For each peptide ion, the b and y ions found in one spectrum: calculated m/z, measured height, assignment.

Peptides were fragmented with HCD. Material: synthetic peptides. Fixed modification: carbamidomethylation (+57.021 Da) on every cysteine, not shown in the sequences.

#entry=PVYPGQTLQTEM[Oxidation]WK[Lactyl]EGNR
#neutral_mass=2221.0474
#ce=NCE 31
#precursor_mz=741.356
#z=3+
Peak m/z	norm. int.	ion
175.119	703	y1
197.128	999	b2
238.117	47	y4^2
289.162	141	y2
346.183	635	y3
360.192	593	b3
475.226	832	y4
504.732	172	y7^2
514.266	371	b5
569.253	53	y8^2
642.325	384	b6
675.342	496	y5
740.348	90	y11^2
743.372	403	b7
856.456	117	b8
861.421	580	y6
931.939	62	y15^2
938.943	83	b15^2
984.515	132	b9
1008.457	299	y7
1085.563	29	b10
1137.499	143	y8
1238.547	251	y9
1366.606	121	y10
1547.720	16	b13
1580.737	7	y12

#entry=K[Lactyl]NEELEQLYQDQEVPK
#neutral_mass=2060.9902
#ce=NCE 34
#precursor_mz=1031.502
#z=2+
Peak m/z	norm. int.	ion
147.113	217	y1
244.166	999	y2
315.166	619	b2
343.234	140	y3
444.209	432	b3
472.277	83	y4
573.251	257	b4
600.335	106	y5
686.336	68	b5
715.362	95	y6
815.378	72	b6
843.421	188	y7
943.437	78	b7
1006.484	369	y8
1119.568	196	y9
1247.627	112	y10
1376.669	207	y11
1489.753	101	y12

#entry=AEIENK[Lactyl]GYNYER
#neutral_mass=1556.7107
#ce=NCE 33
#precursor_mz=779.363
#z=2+
Peak m/z	norm. int.	ion
175.119	999	y1
201.087	531	b2
304.162	98	y2
314.171	120	b3
467.225	109	y3
581.268	165	y4
744.331	245	y5
757.373	436	b6
801.353	656	y6
1001.469	167	y7
1244.554	157	y9

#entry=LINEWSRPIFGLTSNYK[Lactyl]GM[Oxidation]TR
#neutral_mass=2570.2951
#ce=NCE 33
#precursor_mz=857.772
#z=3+
Peak m/z	norm. int.	ion
175.119	199	y1
212.105	53	y3^2
227.175	241	b2
276.167	120	y2
422.205	25	y6^2
423.202	54	y3
470.261	48	b4
480.223	498	y4
555.309	58	b9^2
573.266	47	y9^2
680.340	331	y5
836.922	41	y14^2
843.403	271	y6
957.446	369	y7
1044.478	867	y8
1145.526	999	y9
1258.610	286	y10
1315.631	772	y11
1462.699	338	y12

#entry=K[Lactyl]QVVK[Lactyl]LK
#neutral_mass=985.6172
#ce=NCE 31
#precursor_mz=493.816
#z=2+
Peak m/z	norm. int.	ion
147.113	999	y1
260.197	69	y2
329.182	149	b2
428.250	137	b3
460.313	97	y3
527.319	48	b4
559.381	164	y4
658.450	250	y5
727.435	20	b5
786.508	72	y6

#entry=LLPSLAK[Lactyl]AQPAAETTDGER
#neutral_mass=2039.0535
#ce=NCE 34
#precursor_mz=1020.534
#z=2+
Peak m/z	norm. int.	ion
175.119	178	y1
227.175	84	b2
361.183	279	y3
411.260	76	b4
678.305	58	y6
807.348	72	y7
878.385	57	y8
949.422	61	y9
1046.475	999	y10
1174.533	238	y11
1245.571	420	y12
1445.687	214	y13
1516.724	159	y14

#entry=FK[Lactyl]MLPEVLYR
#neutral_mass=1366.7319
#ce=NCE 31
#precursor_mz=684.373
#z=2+
Peak m/z	norm. int.	ion
175.119	200	y1
338.182	59	y2
348.192	999	b2
451.266	104	y3
479.232	310	b3
550.335	48	y4
592.316	45	b4
597.317	10	b9^2
776.430	951	y6
889.514	466	y7
1020.555	889	y8
1220.671	14	y9

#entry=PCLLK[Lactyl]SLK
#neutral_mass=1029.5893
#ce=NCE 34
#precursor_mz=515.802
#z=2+
Peak m/z	norm. int.	ion
147.113	999	y1
260.197	199	y2
347.229	275	y3
442.749	207	b7^2
547.345	156	y4
660.429	294	y5
773.513	329	y6

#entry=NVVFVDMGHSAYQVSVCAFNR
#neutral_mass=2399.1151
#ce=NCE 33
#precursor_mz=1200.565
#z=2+
Peak m/z	norm. int.	ion
175.119	267	y1
214.119	936	b2
313.187	999	b3
436.230	78	y3
460.255	230	b4
507.267	89	y4
667.298	285	y5
766.366	97	y6
853.398	479	y7
952.467	221	y8
1044.475	110	y18^2
1080.526	230	y9
1094.009	177	y19^2
1243.589	355	y10
1314.626	369	y11
1401.658	704	y12
1538.717	184	y13
1595.738	367	y14
1726.779	226	y15
1841.806	305	y16

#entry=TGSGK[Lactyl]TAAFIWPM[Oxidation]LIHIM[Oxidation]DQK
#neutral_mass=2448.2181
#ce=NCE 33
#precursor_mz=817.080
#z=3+
Peak m/z	norm. int.	ion
147.113	493	y1
159.076	358	b2
275.171	392	y2
537.234	214	y4
629.320	731	y10^2
650.318	300	y5
675.331	173	b7
722.360	222	y11^2
787.377	515	y6
887.955	106	y14^2
893.436	150	b9
900.461	336	y7
900.461	336	b16^2
1013.545	187	y8
1257.633	999	y10
1443.712	289	y11

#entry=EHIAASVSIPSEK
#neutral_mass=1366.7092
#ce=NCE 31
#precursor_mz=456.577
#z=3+
Peak m/z	norm. int.	ion
147.113	239	y1
226.119	10	b4^2
230.624	117	y4^2
267.109	163	b2
276.155	60	y2
305.153	5	b6^2
363.187	91	y3
380.193	253	b3
398.203	43	b8^2
451.230	123	b4
459.251	28	y9^2
460.240	999	y4
522.267	216	b5
573.324	91	y5
609.299	245	b6
611.309	12	b12^2
660.356	284	y6
708.367	49	b7
759.425	19	y7
795.400	88	b8
908.484	13	b9
917.494	11	y9

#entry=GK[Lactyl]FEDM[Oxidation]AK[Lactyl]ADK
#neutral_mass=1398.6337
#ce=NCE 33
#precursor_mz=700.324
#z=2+
Peak m/z	norm. int.	ion
147.113	262	y1
258.145	999	b2
262.140	171	y2
333.177	268	y3
405.213	220	b3
533.293	230	y4
571.755	48	y9^2
604.330	161	y5
671.813	30	y10^2
751.365	170	y6
866.392	304	y7
995.435	396	y8
1067.471	52	b8
1142.503	805	y9